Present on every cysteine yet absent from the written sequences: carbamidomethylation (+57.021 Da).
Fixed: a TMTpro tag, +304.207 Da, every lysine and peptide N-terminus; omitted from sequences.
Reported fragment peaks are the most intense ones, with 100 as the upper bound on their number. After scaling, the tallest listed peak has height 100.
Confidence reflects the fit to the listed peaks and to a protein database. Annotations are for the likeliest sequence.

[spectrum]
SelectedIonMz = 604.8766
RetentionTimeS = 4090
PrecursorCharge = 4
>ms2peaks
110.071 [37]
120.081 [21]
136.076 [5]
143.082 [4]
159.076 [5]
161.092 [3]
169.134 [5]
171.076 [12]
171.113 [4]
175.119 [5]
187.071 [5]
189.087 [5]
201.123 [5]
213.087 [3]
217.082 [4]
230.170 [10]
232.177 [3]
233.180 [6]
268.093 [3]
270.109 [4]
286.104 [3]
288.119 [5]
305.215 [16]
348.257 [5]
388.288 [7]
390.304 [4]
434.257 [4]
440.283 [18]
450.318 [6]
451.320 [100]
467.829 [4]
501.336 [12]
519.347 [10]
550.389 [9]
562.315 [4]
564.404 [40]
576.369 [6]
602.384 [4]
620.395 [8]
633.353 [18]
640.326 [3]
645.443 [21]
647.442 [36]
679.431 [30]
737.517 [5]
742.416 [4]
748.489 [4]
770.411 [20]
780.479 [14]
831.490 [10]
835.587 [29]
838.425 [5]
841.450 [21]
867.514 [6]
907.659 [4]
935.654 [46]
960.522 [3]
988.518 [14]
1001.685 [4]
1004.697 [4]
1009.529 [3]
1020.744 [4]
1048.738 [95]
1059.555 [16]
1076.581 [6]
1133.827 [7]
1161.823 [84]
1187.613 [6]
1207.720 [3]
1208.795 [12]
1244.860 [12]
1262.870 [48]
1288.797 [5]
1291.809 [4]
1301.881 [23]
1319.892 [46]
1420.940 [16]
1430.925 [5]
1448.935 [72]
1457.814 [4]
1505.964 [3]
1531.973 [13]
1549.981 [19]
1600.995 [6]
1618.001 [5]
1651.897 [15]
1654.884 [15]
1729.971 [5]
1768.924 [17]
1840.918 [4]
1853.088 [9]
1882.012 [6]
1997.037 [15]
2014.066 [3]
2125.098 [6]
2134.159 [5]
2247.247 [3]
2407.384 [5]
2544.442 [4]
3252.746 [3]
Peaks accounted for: y1 +K (451.320); y2 +L (564.404); y3 +D (679.431); y4 +T (780.479); y5 +S (867.514); y5++ (434.257); b1 +K (737.517); b3 +VV (935.654); b4 +L (1048.738); b5 +L (1161.823); b6 +T (1262.870); b7 +G (1319.892); b8 +E (1448.935); b9 +T (1549.981); b12 +STD (1853.088); y13-H2O++ (831.490); b6-H2O (1244.860); b7-H2O (1301.881); b8-H2O (1430.925); b9-H2O (1531.973); a3 (907.659); a4 (1020.744); a5 (1133.827); a8 (1420.940); internal-TG (159.076); internal-TS-CO (161.092); internal-TS-H2O (171.076); internal-GE (187.071); internal-TS (189.087); internal-TD (217.082); internal-TGE-H2O (270.109); internal-TGE (288.119); whole tag (305.215)
Assignment: KVVLLTGETSTDLK
Match probability: 0.99
PTMs: only the fixed ones
Error: +0.1 ppm
Cleavages seen: 12 of 13
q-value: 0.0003
Source protein: U5 small nuclear ribonucleoprotein 200 kDa helicase (Snrnp200, F1LNJ2)
Protein positions: 1407-1420
Organism: Rattus norvegicus
Stretches of unproven order: none

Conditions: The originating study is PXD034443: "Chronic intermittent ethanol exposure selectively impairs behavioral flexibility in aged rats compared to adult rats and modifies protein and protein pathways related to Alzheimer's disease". Taxon: Rattus norvegicus. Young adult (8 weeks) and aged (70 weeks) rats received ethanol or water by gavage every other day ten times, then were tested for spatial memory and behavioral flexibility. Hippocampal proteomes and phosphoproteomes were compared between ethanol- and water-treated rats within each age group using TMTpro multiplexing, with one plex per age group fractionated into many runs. Experimental condition: material: hippocampus; time: aged (70 weeks old at start); tmt mix: ethanol gavage and water gavage rats; fraction: 15. Protein digestion was performed with trypsin. Instrument used: Q Exactive HF.